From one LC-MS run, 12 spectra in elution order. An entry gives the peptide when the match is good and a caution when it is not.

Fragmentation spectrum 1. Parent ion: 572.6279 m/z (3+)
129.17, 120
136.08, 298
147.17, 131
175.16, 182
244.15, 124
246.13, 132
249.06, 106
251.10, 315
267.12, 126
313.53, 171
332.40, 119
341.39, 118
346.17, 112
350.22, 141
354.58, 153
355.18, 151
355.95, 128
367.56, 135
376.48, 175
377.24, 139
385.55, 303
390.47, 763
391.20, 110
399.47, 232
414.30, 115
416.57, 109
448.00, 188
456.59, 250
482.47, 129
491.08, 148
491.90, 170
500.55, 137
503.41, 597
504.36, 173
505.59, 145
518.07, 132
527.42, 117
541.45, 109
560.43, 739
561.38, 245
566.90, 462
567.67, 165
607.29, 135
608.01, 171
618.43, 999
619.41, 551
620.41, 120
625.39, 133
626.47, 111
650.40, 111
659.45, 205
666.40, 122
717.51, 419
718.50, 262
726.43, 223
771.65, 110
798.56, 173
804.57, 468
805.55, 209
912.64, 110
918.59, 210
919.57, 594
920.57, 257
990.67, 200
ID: RKEPNTAN[Deamidated]SVDISQR
Estimated probability: 65%
Not ruled out: RKEPN[Deamidated]TANSVDISQR, probability 30%
The site of the modification is ambiguous.
Annotated peaks for the first candidate: y1 = 175.16, y4 = 503.41, y5 = 618.43, y6 = 717.51, y7 = 804.57, y8 = 919.57, y9 = 990.67, b3 = 414.30, b5 = 625.39, b5^2 = 313.53, b6 = 726.43, b7^2 = 399.47, b8 = 912.64, b9^2 = 500.55, b8-18^2 = 448.00, a1 = 129.17, y3 or b7-18^2 = 390.47, b14^2 or y14-18^2 = 771.65, precursor-18^3 = 566.90, y4 13C = 504.36, y7 13C = 805.55, y8 13C = 920.57

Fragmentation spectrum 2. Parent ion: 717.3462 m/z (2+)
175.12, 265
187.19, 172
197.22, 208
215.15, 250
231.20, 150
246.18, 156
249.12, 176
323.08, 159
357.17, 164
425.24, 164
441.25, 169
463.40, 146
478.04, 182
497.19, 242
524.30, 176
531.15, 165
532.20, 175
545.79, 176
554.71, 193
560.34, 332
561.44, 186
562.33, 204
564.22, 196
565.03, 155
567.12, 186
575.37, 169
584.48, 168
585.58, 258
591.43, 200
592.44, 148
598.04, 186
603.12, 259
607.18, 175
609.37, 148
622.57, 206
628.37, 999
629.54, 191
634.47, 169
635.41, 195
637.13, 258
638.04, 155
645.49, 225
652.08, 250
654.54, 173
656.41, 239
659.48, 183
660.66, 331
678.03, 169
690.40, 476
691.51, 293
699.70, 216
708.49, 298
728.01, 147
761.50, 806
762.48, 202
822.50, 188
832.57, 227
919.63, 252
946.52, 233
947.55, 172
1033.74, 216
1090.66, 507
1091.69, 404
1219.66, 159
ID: ITEGSNAASAEIDR
Estimated probability: 99%
Not ruled out: nothing close
Theoretical neutral mass: 1432.6794 Da
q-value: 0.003
Cleavage: one end was not made by the enzyme
Order not shown by the fragments: S9-A10, E11-D13
Annotated peaks: y1 = 175.12, y4 = 532.20, y6 = 690.40, y7 = 761.50, y8 = 832.57, y9 = 946.52, y10 = 1033.74, y11 = 1090.66, y11^2 = 545.79, y12 = 1219.66, y13^2 = 660.66, b2 = 215.15, b2-18 = 197.22, b7-17 = 656.41, a2 = 187.19, precursor-18^2 = 708.49, y7 13C = 762.48, y9 13C = 947.55, y11 13C = 1091.69

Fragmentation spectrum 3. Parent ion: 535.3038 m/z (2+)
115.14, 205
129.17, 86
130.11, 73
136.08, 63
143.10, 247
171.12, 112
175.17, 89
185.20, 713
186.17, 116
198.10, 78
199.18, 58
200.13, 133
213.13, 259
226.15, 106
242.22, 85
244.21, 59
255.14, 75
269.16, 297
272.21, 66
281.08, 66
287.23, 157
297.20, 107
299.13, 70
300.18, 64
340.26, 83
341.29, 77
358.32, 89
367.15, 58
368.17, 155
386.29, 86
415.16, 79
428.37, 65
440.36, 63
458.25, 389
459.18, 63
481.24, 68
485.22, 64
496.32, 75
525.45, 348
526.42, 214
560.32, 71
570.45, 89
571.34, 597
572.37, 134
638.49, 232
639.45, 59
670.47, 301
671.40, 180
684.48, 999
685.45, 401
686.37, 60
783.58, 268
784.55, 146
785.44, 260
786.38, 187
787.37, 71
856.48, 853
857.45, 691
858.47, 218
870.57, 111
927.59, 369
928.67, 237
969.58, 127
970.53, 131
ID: AAGSVLIS[Formyl]APR
Estimated probability: 85%
Not ruled out: nothing close
Theoretical neutral mass: 1068.5928 Da
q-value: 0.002
Order not shown by the fragments: S8-A9
Annotated peaks: y1 = 175.17, y2 = 272.21, y4 = 458.25, y5 = 571.34, y6 = 684.48, y7 = 783.58, y8 = 870.57, y9 = 927.59, b2 = 143.10, b3 = 200.13, b4 = 287.23, b5 = 386.29, y2-17 = 255.14, y4-18 = 440.36, b4-18 = 269.16, b5-18 = 368.17, b6-18 = 481.24, a2 = 115.14, y4 13C = 459.18, y5 13C = 572.37, y6 13C = 685.45, y7 13C = 784.55, y9 13C = 928.67

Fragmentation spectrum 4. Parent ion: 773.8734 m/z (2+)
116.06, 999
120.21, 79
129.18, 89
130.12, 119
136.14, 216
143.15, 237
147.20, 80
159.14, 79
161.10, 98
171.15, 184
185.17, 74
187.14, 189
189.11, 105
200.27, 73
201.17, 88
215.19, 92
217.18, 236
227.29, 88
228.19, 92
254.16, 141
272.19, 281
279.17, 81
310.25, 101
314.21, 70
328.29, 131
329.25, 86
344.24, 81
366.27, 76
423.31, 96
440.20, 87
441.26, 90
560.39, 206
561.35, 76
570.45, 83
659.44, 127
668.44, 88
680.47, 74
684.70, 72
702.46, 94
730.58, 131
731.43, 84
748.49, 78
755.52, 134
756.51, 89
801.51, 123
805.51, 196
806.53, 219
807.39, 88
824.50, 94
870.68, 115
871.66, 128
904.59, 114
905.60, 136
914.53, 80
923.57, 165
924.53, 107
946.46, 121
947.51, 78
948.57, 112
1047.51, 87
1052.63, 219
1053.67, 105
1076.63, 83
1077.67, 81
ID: GITINTSHVEYDTP
Estimated probability: 99%
Not ruled out: nothing close
Theoretical neutral mass: 1545.7311 Da
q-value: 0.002
Cleavage: one end was not made by the enzyme
Order not shown by the fragments: G1-I2, I4-H8, Y11-D12
Annotated peaks: y1 = 116.06, y2 = 217.18, b2 = 171.15, b3 = 272.19, b8 = 824.50, b9 = 923.57, b10 = 1052.63, y3-18 = 314.21, b3-18 = 254.16, b8-18 = 806.53, b9-18 = 905.60, a2 = 143.15, a7 = 659.44, immonium Y = 136.14, b8-18 13C = 807.39, b9 13C = 924.53, b10 13C = 1053.67

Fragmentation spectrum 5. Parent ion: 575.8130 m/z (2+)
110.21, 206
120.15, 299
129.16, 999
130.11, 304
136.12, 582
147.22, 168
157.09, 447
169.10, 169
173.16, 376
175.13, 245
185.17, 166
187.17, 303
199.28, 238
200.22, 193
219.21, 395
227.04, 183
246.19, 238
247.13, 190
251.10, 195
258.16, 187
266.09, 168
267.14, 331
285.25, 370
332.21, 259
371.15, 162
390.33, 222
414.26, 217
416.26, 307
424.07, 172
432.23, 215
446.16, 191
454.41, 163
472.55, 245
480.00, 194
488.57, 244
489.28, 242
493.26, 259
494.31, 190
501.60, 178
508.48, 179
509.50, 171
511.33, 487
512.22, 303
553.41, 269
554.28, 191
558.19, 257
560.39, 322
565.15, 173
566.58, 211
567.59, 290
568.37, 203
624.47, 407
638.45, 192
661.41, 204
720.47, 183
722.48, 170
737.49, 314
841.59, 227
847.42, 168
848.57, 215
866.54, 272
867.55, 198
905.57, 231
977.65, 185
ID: GVQELLGHANL
Estimated probability: 99%
Not ruled out: nothing close
Theoretical neutral mass: 1149.6142 Da
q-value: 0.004
Cleavage: one end was not made by the enzyme
Order not shown by the fragments: G1-V2, H8-A9, N10-L11
Annotated peaks: y2 = 246.19, y4 = 454.41, y5 = 511.33, y6 = 624.47, y7 = 737.49, y8 = 866.54, b2 = 157.09, b3 = 285.25, b4 = 414.26, b9 = 905.57, y7-17 = 720.47, y8-18 = 848.57, b3-18 = 267.14, a2 = 129.16, immonium H = 110.21

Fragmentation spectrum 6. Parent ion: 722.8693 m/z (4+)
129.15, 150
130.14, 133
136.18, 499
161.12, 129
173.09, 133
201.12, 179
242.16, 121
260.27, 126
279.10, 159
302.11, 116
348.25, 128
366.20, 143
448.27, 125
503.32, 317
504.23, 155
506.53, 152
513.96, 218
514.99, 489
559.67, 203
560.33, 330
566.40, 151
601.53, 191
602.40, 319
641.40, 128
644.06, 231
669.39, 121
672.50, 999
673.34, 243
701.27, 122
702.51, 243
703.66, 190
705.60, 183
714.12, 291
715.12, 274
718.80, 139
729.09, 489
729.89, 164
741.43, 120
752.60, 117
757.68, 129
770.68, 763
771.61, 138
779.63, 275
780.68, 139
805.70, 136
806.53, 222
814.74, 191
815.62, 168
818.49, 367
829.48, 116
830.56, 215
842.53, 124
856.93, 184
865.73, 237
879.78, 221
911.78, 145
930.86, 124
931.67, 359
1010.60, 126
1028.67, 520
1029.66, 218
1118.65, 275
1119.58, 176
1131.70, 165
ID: GFSHPVDHQLPAGITAECPTQTEIVLK
Estimated probability: 90%
Not ruled out: nothing close
Annotated peaks: y2 = 260.27, y5 = 601.53, y6 = 702.51, y7 = 830.56, y8 = 931.67, y9 = 1028.67, y9^2 = 514.99, y10 = 1131.70, y10^2 = 566.40, b9^2 = 503.32, b10 = 1118.65, b12^2 = 644.06, b13^2 = 672.50, b14^2 = 729.09, b15^2 = 779.63, b17^2 = 879.78, y1-18 = 129.15, y9-18 = 1010.60, b15-18^2 = 770.68, y9 13C = 1029.66, b10 13C = 1119.58

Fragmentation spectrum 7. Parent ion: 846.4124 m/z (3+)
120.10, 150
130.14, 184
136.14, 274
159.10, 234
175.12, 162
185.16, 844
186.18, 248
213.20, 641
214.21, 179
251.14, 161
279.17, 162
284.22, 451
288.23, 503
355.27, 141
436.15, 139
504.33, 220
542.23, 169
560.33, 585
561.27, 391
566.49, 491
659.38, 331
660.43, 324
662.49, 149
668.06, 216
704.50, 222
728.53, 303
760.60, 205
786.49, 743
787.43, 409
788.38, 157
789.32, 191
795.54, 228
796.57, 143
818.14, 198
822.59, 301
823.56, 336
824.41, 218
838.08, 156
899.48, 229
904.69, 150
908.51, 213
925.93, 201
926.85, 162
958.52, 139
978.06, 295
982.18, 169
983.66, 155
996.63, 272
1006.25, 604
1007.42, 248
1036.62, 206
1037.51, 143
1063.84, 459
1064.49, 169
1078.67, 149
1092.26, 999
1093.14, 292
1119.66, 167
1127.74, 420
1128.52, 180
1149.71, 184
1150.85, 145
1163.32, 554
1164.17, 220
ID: VIAAGN[+0.9840]GCTDDLQLEHLPANTDIR
Estimated probability: 75%
Not ruled out: VIAAGNGCTDDLQ[+0.9840]LEHLPANTDIR, probability 10%; VIAAGNGCTDDLQLEHLPAN[+0.9840]TDIR, probability 5%
The site of the modification is ambiguous.
Annotated peaks for the first candidate: y1 = 175.12, y2 = 288.23, y4 = 504.33, y7 = 786.49, y8 = 899.48, y9 = 1036.62, y13^2 = 760.60, y14^2 = 818.14, y16^2 = 925.93, y18^2 = 1006.25, y19^2 = 1063.84, y20^2 = 1092.26, y20^3 = 728.53, y21^2 = 1127.74, y22^2 = 1163.32, b2 = 213.20, b3 = 284.22, b4 = 355.27, b12^2 = 566.49, a2 = 185.16, y7 13C = 787.43, y9 13C = 1037.51

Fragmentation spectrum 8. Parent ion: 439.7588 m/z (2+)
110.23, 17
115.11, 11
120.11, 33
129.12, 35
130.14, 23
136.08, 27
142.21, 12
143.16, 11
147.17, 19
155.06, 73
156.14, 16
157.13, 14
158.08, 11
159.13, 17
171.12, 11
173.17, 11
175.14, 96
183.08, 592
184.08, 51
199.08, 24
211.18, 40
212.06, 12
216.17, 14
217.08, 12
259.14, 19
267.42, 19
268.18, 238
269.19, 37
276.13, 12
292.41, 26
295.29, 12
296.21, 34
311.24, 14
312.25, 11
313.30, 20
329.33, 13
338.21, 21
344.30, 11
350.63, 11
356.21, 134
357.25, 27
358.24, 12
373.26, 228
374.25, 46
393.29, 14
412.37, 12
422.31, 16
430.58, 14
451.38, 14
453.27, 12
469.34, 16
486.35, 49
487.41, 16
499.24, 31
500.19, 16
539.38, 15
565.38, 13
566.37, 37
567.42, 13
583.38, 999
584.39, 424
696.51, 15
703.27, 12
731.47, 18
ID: [Formyl]-GPIPLPTR
Estimated probability: 85%
Not ruled out: nothing close
Theoretical neutral mass: 877.5022 Da
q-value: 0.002
Order not shown by the fragments: G1-P2, P6-T7
Annotated peaks: y1 = 175.14, y3 = 373.26, y4 = 486.35, y5 = 583.38, y5^2 = 292.41, b2 = 183.08, b3 = 296.21, y3-17 = 356.21, y5-17 = 566.37, a2 = 155.06, a3 = 268.18, y3-17 13C = 357.25, y3 13C = 374.25, y4 13C = 487.41, y5-17 13C = 567.42, y5 13C = 584.39

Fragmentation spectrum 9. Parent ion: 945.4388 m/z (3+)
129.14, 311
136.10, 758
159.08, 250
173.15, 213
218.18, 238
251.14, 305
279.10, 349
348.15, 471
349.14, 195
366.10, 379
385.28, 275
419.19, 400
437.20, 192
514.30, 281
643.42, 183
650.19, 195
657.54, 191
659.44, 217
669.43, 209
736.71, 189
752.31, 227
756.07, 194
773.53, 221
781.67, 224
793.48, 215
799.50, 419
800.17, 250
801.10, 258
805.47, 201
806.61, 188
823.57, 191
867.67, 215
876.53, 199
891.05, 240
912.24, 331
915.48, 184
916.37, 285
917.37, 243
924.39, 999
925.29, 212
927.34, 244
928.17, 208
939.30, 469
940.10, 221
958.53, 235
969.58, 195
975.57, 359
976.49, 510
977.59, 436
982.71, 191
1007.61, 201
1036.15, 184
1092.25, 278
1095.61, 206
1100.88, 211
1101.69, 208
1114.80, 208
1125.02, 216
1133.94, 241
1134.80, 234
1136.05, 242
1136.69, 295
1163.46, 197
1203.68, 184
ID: no peptide assigned

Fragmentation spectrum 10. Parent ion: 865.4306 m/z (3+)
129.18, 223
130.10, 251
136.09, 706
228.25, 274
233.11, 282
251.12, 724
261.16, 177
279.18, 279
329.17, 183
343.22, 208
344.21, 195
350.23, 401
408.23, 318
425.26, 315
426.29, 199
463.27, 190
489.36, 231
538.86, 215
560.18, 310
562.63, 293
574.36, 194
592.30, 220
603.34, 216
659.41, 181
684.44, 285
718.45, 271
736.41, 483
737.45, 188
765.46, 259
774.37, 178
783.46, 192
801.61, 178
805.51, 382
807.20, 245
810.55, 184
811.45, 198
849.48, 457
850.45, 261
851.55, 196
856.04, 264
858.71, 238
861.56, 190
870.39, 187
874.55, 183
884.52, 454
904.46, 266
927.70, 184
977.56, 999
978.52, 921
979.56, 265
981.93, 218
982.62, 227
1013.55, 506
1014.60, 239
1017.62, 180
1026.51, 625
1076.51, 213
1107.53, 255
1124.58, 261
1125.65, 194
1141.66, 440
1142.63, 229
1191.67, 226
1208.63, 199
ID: [Formyl]-LHALESGIQVDYVQETVEEHAAK
Estimated probability: 75%
Not ruled out: nothing close
Annotated peaks: y4 = 426.29, y6 = 684.44, y7 = 783.46, y8 = 884.52, y9 = 1013.55, y10 = 1141.66, b2 = 279.18, b3 = 350.23, b4 = 463.27, b5 = 592.30, b7 = 736.41, b8 = 849.48, b8^2 = 425.26, b9 = 977.56, b9^2 = 489.36, b10^2 = 538.86, b11 = 1191.67, b15^2 = 856.04, y1-18 = 129.18, y1-17 = 130.10, y7-18 = 765.46, y10-17 = 1124.58, b2-18 = 261.16, b5-18 = 574.36, a2 = 251.12, b7-18 or b13-18^2 = 718.45, immonium Y = 136.09, b7 13C = 737.45, b8 13C = 850.45, y9 13C = 1014.60, y10-17 13C = 1125.65, y10 13C = 1142.63

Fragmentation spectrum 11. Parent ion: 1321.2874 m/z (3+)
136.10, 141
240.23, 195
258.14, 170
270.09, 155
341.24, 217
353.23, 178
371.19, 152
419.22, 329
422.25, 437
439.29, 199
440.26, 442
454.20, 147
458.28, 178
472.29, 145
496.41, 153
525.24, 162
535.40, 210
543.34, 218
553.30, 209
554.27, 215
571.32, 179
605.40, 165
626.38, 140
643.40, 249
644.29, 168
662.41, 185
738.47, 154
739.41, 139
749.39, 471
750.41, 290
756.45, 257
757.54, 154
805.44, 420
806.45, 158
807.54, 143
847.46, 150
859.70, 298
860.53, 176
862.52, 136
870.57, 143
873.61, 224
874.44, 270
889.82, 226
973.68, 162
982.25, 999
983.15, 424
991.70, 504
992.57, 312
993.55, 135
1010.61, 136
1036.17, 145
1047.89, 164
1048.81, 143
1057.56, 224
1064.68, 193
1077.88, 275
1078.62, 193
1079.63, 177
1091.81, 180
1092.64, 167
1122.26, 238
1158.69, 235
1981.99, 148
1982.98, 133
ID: unidentified

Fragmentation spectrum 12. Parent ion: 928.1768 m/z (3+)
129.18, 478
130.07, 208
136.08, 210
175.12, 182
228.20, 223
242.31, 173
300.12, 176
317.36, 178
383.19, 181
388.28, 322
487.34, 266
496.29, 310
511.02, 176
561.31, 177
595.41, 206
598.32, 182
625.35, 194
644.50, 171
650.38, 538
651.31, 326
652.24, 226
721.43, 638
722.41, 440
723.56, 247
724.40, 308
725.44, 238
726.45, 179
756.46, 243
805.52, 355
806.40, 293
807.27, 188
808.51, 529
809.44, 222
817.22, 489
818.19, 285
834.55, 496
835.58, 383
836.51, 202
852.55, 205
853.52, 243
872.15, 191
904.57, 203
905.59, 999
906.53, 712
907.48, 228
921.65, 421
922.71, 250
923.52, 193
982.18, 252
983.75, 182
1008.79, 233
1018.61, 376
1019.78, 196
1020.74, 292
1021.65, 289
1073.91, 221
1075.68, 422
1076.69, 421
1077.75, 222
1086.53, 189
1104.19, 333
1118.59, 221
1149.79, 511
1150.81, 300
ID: unassigned

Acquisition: Digestion of the proteins employed trypsin. Mass spectrometer: Orbitrap Fusion. Fragmentation method: HCD. Fragment m/z values are accurate only to about 0.5.